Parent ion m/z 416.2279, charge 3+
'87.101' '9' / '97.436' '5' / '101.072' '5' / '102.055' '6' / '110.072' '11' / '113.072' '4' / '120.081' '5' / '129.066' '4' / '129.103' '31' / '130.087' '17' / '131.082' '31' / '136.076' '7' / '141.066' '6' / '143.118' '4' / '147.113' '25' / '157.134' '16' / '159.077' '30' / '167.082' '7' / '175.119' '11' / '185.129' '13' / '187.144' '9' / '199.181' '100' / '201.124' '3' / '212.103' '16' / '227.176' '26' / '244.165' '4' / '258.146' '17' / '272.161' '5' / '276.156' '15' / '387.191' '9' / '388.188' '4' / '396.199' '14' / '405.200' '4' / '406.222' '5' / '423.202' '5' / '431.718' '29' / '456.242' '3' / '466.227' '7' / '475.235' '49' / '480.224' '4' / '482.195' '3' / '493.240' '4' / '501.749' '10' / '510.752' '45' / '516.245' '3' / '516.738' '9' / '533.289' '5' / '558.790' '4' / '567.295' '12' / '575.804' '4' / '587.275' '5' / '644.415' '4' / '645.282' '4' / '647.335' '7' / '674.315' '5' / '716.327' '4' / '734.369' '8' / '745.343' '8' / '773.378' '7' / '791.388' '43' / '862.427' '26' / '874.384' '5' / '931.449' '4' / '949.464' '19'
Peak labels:
147.11: y1
276.16: y2
405.20: y3
533.29: y4
647.34: y5
734.37: y6
791.39: y7
396.20: y7++
862.43: y8
431.72: y8++
949.46: y9
475.24: y9++
510.75: y10++
567.30: y11++
227.18: b2
129.10: y1-H2O
130.09: y1-NH3
258.15: y2-H2O
387.19: y3-H2O
773.38: y7-H2O
423.20: y8-NH3++
931.45: y9-H2O
466.23: y9-H2O++
501.75: y10-H2O++
199.18: a2
101.07: internal-AG-CO
129.07: internal-AG
131.08: internal-AS-CO
141.07: internal-AS-H2O
157.13: internal-LA-CO
159.08: internal-AS
185.13: internal-LA
272.16: internal-LAS
102.06: immonium E
Call: LLASAGSNKEEK [very high]
PTMs: none
Formula: C52H91N15O20
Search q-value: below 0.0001
Protein: Ribosome quality control complex subunit NEMF (Nemf, Q8CCP0)
Organism: Mus musculus

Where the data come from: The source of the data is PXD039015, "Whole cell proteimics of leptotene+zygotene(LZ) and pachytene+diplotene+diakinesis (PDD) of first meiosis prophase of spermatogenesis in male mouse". Species of origin: Mus musculus. Protease: trypsin. Which instrument and fragmentation? Q Exactive Plus and HCD.